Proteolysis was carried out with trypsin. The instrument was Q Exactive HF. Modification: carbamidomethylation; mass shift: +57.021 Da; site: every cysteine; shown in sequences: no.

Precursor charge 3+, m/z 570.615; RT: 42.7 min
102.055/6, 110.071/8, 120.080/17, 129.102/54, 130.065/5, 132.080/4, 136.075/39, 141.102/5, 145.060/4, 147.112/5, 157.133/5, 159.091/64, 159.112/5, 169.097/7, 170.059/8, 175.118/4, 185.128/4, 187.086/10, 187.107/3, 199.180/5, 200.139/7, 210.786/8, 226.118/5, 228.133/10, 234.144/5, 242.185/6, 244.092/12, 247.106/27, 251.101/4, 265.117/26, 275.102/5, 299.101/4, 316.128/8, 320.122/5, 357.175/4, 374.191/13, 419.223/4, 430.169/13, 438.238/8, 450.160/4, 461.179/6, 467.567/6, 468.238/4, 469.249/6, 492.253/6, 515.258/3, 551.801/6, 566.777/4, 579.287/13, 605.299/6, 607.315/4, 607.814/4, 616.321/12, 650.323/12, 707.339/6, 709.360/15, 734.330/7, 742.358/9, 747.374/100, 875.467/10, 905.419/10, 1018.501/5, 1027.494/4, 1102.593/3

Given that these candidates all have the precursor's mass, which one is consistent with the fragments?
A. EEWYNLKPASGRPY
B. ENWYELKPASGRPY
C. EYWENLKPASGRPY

C (EYWENLKPASGRPY).

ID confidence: 99%
Peak labels: 102.055 [a1]; 136.075 [imm Y]; 141.102 [PA-CO internal]; 145.060 [SG internal]; 159.091 [imm W]; 169.097 [PA internal]; 200.139 [NL-CO internal]; 228.133 [NL internal]; 242.185 [LK internal]; 244.092 [EN internal]; 265.117 [a2]; 275.102 [b2-H2O]; 316.128 [WE internal]; 357.175 [ENL internal]; 374.191 [y7^2]; 430.169 [WEN internal]; 438.238 [y8^2]; 461.179 [b3-H2O]; 469.249 [PASGR internal]; 492.253 [y4]; 551.801 [y10^2]; 579.287 [y5]; 607.315 [y11-H2O^2]; 607.814 [y11-NH3^2]; 616.321 [y11^2]; 650.323 [y6]; 707.339 [b12-H2O^2]; 709.360 [y12^2]; 747.374 [y7]; 875.467 [y8]; 1102.593 [y10]